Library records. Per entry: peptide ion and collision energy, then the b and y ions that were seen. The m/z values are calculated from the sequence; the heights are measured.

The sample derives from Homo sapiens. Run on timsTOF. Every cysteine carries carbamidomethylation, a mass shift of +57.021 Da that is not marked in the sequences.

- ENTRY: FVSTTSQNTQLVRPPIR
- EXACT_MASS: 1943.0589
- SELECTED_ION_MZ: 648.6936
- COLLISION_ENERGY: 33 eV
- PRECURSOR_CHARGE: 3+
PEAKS
482.309,439 y4
489.814,430 y8^2
536.271,247 b5
540.338,327 y9^2
661.389,714 y11^2
704.905,327 y12^2
737.478,154 y6
755.428,439 y13^2
805.952,299 y14^2
849.468,999 y15^2
899.003,509 y16^2
END

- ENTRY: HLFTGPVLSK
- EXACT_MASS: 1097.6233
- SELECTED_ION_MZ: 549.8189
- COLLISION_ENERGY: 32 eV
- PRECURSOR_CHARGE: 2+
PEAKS
234.145,241 y2
251.150,313 b2
347.229,370 y3
398.219,269 b3
446.297,275 y4
499.266,336 b4
543.350,472 y5
556.288,557 b5
600.372,472 y6
653.341,224 b6
701.419,431 y7
752.409,999 b7
848.488,646 y8
865.493,350 b8
952.525,190 b9
961.572,248 y9
END

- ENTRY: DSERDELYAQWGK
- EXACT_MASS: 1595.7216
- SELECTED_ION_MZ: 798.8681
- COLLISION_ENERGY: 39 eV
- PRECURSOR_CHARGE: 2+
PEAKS
390.214,859 y3
518.272,999 y4
589.309,824 y5
603.237,614 b5
732.279,350 b6
752.373,543 y6
845.364,622 b7
1008.427,254 b8
1079.464,824 b9
1207.523,535 b10
1393.602,464 b11
END

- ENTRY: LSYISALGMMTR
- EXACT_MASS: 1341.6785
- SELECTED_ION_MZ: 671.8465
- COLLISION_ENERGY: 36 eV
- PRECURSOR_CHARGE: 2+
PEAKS
364.187,659 b3
407.207,619 y3
477.271,639 b4
538.248,569 y4
595.269,979 y5
635.340,999 b6
708.353,559 y6
779.390,699 y7
866.422,719 y8
979.506,979 y9
1142.570,110 y10
1229.602,180 y11
END

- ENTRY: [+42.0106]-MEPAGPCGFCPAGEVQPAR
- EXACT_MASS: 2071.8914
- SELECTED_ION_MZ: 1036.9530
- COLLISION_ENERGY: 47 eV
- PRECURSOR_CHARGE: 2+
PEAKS
343.209,999 y3
400.154,467 b3
471.191,663 b4
471.267,500 y4
528.212,442 b5
570.336,188 y5
699.378,778 y6
756.400,221 y7
924.490,860 y9
1084.520,459 y10
1149.416,450 b10
1231.589,90 y11
1288.610,385 y12
END

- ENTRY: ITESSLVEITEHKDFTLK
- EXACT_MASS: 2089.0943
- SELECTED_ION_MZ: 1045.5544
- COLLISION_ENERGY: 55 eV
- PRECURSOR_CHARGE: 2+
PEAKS
361.245,628 y3
508.313,427 y4
518.246,556 b5
623.340,540 y5
631.330,435 b6
730.398,89 b7
859.441,379 b8
888.494,403 y7
972.525,370 b9
1017.536,330 y8
1073.573,999 b10
1118.584,467 y9
1231.668,572 y10
1572.863,97 y13
END

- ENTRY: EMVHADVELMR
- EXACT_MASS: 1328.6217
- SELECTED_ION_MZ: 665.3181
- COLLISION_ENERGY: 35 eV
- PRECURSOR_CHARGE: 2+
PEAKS
419.243,536 y3
497.218,474 b4
548.286,803 y4
568.255,814 b5
647.354,999 y5
683.282,525 b6
762.381,762 y6
833.419,412 y7
911.393,288 b8
970.477,865 y8
1069.546,577 y9
END

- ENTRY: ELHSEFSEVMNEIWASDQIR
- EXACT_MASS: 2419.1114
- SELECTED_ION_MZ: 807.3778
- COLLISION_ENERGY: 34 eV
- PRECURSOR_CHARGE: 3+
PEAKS
288.203,131 y2
380.193,199 b3
416.262,145 y3
438.222,205 y7^2
480.209,202 b8^2
494.764,330 y8^2
529.743,276 b9^2
531.289,293 y4
595.263,319 b10^2
596.267,151 b5
616.307,236 y10^2
618.321,669 y5
652.285,575 b11^2
681.827,256 y11^2
689.358,999 y6
716.806,273 b12^2
731.361,233 y12^2
743.336,194 b6
773.348,390 b13^2
830.368,120 b7
866.388,239 b14^2
875.437,635 y7
901.906,290 b15^2
959.411,191 b8
988.521,179 y8
1058.479,176 b9
1117.564,125 y9
1189.519,268 b10
1231.607,182 y10
1303.562,213 b11
1432.605,111 b12
1545.689,34 b13
1677.790,68 y14
END

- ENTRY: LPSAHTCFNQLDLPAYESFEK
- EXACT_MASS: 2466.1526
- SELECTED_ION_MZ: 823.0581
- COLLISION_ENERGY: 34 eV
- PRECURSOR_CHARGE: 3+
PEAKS
384.179,385 b7^2
423.224,225 y3
485.729,364 y8^2
506.272,205 b5
510.256,114 y4
514.735,333 b9^2
542.271,264 y9^2
578.764,326 b10^2
635.306,562 b11^2
639.298,229 y5
692.819,999 b12^2
720.356,166 y12^2
749.361,423 b13^2
767.350,257 b7
777.378,236 y13^2
797.888,212 b14^2
802.362,337 y6
873.399,243 y7
914.419,42 b8
970.452,697 y8
1028.462,83 b9
1083.536,87 y9
1156.520,139 b10
1198.563,340 y10
1311.647,35 y11
1384.631,31 b12
1439.705,76 y12
END

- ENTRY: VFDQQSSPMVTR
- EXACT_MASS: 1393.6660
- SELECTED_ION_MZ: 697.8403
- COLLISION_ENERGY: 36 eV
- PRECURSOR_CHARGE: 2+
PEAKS
247.144,659 b2
362.171,619 b3
375.235,460 y3
506.276,549 y4
603.328,999 y5
690.360,460 y6
777.392,639 y7
905.451,310 y8
1033.510,430 y9
1148.536,90 y10
END

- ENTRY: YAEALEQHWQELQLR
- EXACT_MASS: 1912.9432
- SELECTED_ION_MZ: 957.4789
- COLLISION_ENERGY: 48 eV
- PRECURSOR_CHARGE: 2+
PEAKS
288.203,305 y2
364.150,652 b3
416.262,389 y3
435.187,506 b4
529.346,555 y4
548.271,999 b5
658.388,395 y5
677.314,201 b6
786.447,444 y6
805.373,513 b7
942.432,590 b8
972.526,340 y7
1109.585,340 y8
1128.511,611 b9
1237.644,784 y9
1366.686,187 y10
1498.696,333 b12
END

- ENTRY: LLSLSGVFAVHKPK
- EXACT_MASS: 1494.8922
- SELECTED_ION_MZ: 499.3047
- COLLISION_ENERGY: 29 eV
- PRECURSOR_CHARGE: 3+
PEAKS
227.175,519 b2
244.166,747 y2
314.207,907 b3
372.261,519 y3
491.795,839 y9^2
509.319,359 y4
535.311,450 y10^2
591.853,389 y11^2
608.388,999 y5
626.874,519 b12^2
635.369,640 y12^2
679.425,534 y6
691.911,397 y13^2
826.493,549 y7
982.583,739 y9
1069.615,778 y10
END

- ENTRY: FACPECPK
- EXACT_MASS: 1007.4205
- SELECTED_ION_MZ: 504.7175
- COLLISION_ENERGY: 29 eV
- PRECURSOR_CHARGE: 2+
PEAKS
219.113,362 b2
244.166,259 y2
379.143,78 b3
404.196,611 y3
533.239,291 y4
630.292,999 y5
790.322,152 y6
861.359,317 y7
END